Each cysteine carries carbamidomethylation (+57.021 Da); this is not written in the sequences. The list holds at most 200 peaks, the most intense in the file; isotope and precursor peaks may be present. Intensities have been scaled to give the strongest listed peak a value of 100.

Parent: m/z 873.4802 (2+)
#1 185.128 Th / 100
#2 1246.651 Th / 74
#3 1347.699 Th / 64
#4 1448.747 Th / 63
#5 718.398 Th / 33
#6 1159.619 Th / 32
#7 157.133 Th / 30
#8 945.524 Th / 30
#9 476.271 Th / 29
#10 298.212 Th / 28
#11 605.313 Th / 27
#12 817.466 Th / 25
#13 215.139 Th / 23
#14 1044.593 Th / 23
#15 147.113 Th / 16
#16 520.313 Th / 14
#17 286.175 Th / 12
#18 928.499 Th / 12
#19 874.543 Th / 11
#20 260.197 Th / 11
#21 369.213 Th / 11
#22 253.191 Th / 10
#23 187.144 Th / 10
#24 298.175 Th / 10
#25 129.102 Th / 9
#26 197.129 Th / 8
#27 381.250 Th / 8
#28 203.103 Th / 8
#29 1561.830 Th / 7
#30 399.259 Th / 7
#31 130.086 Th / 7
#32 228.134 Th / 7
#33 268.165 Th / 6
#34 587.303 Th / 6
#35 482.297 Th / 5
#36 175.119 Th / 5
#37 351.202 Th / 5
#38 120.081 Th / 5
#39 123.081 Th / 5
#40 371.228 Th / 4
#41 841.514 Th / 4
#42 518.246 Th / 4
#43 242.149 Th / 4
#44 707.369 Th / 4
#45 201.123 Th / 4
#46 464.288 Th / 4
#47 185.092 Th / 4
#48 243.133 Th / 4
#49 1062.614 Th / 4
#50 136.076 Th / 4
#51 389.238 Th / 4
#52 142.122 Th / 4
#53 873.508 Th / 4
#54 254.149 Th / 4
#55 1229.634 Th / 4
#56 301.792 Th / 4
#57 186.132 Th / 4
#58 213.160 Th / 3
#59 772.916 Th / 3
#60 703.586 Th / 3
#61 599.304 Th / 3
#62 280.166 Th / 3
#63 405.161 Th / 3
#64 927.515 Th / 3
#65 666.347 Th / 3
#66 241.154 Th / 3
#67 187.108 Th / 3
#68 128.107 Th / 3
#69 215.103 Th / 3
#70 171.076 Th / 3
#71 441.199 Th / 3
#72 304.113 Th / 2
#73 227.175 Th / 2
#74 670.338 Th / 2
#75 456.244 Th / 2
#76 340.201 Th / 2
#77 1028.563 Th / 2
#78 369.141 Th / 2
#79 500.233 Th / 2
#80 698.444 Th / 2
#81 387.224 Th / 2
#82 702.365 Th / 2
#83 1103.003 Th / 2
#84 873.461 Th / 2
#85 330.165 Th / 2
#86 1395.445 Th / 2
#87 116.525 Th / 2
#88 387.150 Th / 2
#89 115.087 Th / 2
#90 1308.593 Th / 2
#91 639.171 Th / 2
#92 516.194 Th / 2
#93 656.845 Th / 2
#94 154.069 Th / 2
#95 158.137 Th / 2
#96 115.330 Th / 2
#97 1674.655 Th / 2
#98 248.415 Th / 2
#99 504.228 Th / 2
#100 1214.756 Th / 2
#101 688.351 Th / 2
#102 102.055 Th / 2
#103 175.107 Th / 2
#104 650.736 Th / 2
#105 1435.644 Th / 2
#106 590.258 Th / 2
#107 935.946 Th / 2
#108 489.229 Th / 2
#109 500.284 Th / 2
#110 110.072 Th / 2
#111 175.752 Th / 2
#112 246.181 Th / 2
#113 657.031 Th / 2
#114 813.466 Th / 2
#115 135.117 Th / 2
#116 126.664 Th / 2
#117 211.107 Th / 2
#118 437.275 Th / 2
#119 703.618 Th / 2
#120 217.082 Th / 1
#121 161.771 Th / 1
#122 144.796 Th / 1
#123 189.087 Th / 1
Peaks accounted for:
147.11: y1 +K
260.20: y2 +L
389.24: y3 +E
476.27: y4 +S
605.31: y5 +E
718.40: y6 +L
817.47: y7 +V
945.52: y8 +Q
1044.59: y9 +V
1159.62: y10 +D
1246.65: y11 +S
1347.70: y12 +T
1448.75: y13 +T
1561.83: y14 +L
185.13: b2 +LA
298.21: b3 +L
399.26: b4 +T
702.37: b7 +TSD
1028.56: b10 +VQV
129.10: y1-18
130.09: y1-17
371.23: y3-18
587.30: y5-18
927.52: y8-18
928.50: y8-17
1229.63: y11-17
381.25: b4-18
482.30: b5-18
157.13: a2
171.08: int. TS-18
175.11: int. TT-28
185.09: int. TT-18
187.11: int. DV-28
187.14: int. LT-28
189.09: int. TS
197.13: int. LT-18
203.10: int. TT
213.16: int. VL
215.10: int. DV
215.14: int. LT
217.08: int. ES
228.13: int. VQ
243.13: int. LE
268.17: int. ALT-18
286.18: int. ALT
304.11: int. TSD
330.17: int. LES
387.22: int. ALTT
405.16: int. TTSD
102.06: Imm-E
158.14: a2 13C
186.13: b2 13C
Sequence: LALTTSDVQVLESELK (99%)
Mods: none
Theoretical neutral mass: 1744.9458 Da
Precursor error: +0.0 ppm
Intensity explained: 78%
Cleavages seen: 14 of 15
Precursor neutral mass: 1744.946 Da
Residues whose order the peaks leave open: L1-A2

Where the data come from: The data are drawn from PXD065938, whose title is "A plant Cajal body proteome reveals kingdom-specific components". Sample from Nicotiana benthamiana. Experimental condition: material: leaf; extract: streptavidin-enriched biotinylated proteins; treatment: biotin labelling; method: Q Exactive HF, top7; pooled peak list. Digestion was done with trypsin. The software merged each recognised isotope cluster into one peak at charge 1.